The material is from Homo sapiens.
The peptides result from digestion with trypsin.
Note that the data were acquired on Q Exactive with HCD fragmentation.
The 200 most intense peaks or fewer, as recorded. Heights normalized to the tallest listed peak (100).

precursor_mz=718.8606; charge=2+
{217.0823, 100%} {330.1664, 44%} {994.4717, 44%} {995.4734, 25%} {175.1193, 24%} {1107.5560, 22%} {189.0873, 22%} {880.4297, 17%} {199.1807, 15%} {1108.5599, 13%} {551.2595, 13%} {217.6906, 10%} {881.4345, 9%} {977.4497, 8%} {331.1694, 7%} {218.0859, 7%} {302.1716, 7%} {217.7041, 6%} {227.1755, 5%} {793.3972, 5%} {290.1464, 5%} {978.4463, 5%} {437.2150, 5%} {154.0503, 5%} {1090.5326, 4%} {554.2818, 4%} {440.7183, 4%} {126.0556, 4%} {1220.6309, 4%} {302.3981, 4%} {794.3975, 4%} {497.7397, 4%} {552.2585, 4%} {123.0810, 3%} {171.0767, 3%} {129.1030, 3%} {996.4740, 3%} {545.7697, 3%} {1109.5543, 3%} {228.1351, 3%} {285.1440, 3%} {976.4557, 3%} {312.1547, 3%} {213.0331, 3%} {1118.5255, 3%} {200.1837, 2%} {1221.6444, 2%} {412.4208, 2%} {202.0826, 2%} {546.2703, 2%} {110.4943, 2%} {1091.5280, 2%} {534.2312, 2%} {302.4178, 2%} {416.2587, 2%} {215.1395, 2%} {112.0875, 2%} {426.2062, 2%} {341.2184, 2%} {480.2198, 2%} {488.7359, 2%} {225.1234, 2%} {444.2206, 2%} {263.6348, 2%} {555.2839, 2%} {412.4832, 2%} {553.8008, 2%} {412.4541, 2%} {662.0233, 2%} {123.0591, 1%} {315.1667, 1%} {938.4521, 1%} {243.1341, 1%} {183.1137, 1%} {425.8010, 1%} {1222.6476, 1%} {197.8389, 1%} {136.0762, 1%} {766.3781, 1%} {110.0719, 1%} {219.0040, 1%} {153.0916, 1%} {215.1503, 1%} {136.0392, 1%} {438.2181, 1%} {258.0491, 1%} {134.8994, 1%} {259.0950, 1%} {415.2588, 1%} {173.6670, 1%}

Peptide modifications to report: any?
Yes, the peptide has a diglycine remnant of ubiquitin on K7.

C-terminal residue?
Arginine, i.e. R.

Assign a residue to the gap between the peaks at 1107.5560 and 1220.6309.
The gap is 113.0749, which matches leucine or isoleucine (L/I), residue mass 113.0841.

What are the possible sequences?
SEIINSK[GG]NFDR
Probability correct: 99%

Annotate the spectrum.
m/z 112.0875: imm. R-NH3
m/z 175.1193: y1
m/z 189.0873: a2
m/z 199.1807: int. II-CO
m/z 200.1837: int. II-CO 13C
m/z 202.0826: int. NS
m/z 215.1395: int. EI-CO
m/z 217.0823: b2
m/z 218.0859: b2 13C
m/z 225.1234: int. EI-H2O
m/z 227.1755: int. II
m/z 228.1351: int. IN
m/z 243.1341: int. EI
m/z 290.1464: y2
m/z 302.1716: a3
m/z 312.1547: b3-H2O
m/z 315.1667: int. INS
m/z 330.1664: b3
m/z 331.1694: b3 13C
m/z 341.2184: int. IIN
m/z 437.2150: y3
m/z 438.2181: y3 13C
m/z 440.7183: y6^2
m/z 444.2206: int. NSK[GG]
m/z 488.7359: y7-H2O^2
m/z 497.7397: y7^2
m/z 534.2312: y4-NH3
m/z 545.7697: y8-NH3^2
m/z 546.2703: y8-NH3^2 13C
m/z 551.2595: y4
m/z 552.2585: y4 13C
m/z 554.2818: y8^2
m/z 793.3972: y5
m/z 794.3975: y5 13C
m/z 880.4297: y6
m/z 881.4345: y6 13C
m/z 976.4557: y7-H2O
m/z 977.4497: y7-NH3
m/z 978.4463: y7-NH3 13C
m/z 994.4717: y7
m/z 995.4734: y7 13C
m/z 996.4740: y7 13C2
m/z 1090.5326: y8-NH3
m/z 1091.5280: y8-NH3 13C
m/z 1107.5560: y8
m/z 1108.5599: y8 13C
m/z 1109.5543: y8 13C2
m/z 1220.6309: y9
m/z 1221.6444: y9 13C
m/z 1222.6476: y9 13C2

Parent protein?
Transmembrane protein 43 (TMEM43, Q9BTV4), residues 153 to 163.

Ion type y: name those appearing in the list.
y1, y2, y3, y4, y5, y6, y7, y8 and y9.

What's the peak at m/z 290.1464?
m/z 290.1464: y2, the last 2 residues (DR), charge 1+.